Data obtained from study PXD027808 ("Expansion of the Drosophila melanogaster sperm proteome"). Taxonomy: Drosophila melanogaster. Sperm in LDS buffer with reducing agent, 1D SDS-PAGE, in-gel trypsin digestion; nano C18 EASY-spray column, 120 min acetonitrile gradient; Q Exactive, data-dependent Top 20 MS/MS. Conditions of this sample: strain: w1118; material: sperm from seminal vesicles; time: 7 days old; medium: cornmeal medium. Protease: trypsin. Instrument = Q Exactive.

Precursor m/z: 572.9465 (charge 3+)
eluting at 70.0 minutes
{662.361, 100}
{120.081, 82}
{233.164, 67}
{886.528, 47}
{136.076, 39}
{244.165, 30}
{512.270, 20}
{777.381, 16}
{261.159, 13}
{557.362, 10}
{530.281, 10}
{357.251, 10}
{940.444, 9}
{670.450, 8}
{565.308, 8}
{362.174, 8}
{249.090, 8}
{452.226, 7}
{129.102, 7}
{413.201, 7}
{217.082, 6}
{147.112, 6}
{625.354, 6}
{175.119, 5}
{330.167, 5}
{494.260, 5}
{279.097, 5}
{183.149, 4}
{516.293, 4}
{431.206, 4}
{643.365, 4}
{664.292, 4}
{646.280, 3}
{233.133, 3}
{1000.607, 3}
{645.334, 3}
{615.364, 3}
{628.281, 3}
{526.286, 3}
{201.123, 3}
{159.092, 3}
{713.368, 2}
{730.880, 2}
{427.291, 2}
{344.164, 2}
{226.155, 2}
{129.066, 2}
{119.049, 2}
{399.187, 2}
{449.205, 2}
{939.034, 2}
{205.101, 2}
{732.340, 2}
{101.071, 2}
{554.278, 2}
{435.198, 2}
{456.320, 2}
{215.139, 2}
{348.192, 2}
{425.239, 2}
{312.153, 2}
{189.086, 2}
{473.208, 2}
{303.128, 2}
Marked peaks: [(101.071, "immonium Q"), (136.076, "immonium Y"), (175.119, "y1"), (249.090, "b2"), (303.128, "int(SSQ)"), (344.164, "b3-H2O"), (362.174, "b3"), (435.198, "y3-NH3"), (449.205, "b4"), (452.226, "y3"), (565.308, "y4"), (645.334, "y5-NH3"), (646.280, "b6-H2O"), (662.361, "y5"), (664.292, "b6"), (777.381, "b7"), (940.444, "b8")]
Peptide: M(ox)TISSQLYDPLNYR - confident, 99%
Precursor mass error: -0.7 ppm; Matched intensity: 35%; Cleavages seen: 10 of 13
Further peaks fit a co-eluting peptide: FLSEITVLPK/2 at m/z 573.84, with y1 147.112, y2 244.165, b2 261.159, b3 348.192, y3 357.251, y4 456.320, y5 557.362, y6 670.450, y8 886.528